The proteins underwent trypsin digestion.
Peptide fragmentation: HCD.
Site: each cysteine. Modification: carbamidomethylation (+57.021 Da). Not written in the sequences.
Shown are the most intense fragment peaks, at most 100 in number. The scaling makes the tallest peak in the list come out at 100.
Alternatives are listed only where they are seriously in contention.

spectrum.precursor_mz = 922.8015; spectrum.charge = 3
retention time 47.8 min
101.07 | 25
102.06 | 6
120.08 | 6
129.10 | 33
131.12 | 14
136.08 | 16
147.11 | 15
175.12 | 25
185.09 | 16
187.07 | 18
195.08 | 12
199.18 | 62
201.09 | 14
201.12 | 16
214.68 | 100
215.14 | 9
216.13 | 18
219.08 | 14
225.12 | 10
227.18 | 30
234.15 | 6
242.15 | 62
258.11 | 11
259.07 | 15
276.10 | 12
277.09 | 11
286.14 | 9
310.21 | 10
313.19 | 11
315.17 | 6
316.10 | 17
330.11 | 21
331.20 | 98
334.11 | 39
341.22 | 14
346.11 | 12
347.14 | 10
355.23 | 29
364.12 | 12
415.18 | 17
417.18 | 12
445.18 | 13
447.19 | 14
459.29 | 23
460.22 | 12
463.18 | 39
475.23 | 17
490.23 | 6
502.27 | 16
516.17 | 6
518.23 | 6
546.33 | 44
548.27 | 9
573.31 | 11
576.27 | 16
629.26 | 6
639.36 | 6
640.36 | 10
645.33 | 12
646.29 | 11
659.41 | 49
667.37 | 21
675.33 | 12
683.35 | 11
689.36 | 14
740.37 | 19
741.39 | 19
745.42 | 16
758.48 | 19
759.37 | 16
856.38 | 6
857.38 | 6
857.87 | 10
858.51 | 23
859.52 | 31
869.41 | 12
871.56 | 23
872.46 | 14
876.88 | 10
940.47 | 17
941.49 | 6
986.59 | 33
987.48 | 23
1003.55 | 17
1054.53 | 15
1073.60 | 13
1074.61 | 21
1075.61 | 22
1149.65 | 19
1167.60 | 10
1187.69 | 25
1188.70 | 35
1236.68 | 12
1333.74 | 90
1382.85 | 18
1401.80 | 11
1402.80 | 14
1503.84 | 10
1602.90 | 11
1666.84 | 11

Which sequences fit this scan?
1. ILQM(+15.99)AEGIDIGEM(+15.99)PSYDLVLSKPSK [99%]

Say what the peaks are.
331.20 y(3); 1333.74 y(12); 199.18 a(2); 659.41 y(6); 546.33 y(5); 463.18 int. PSYD; 334.11 int. GEM(+15.99); 129.10 y(1)-H2O; 986.59 y(9); 227.18 b(2); 355.23 b(3); 101.07 imm. Q; 459.29 y(4); 987.48 b(9); 871.56 y(8); 667.37 y(12)++; 1149.65 y(10); 758.48 y(7); 216.13 y(2)-H2O; 316.10 int. GEM(+15.99)-H2O; 415.18 int. EGID; 136.08 imm. Y; 576.27 int. PSYDL; 502.27 b(4); 759.37 b(7); 147.11 y(1); 872.46 b(8); 447.19 int. IGEM(+15.99); 460.22 int. LQM(+15.99)A; 675.33 int. PSYDLV; 1236.68 y(11); 313.19 y(3)-H2O; 1666.84 y(15); 573.31 b(5); 258.11 int. AEG; 347.14 int. QM(+15.99)A; 286.14 int. GID; 102.06 imm. E; 234.15 y(2)

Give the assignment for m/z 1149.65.
mz=1149.65; ion=y(10); description=the last 10 residues (YDLVLSKPSK), charge 1+

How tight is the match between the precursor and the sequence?
Calculated m/z: 922.8029; error: -1.5 ppm.

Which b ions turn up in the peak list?
b2, b3, b4, b5, b7, b8 and b9.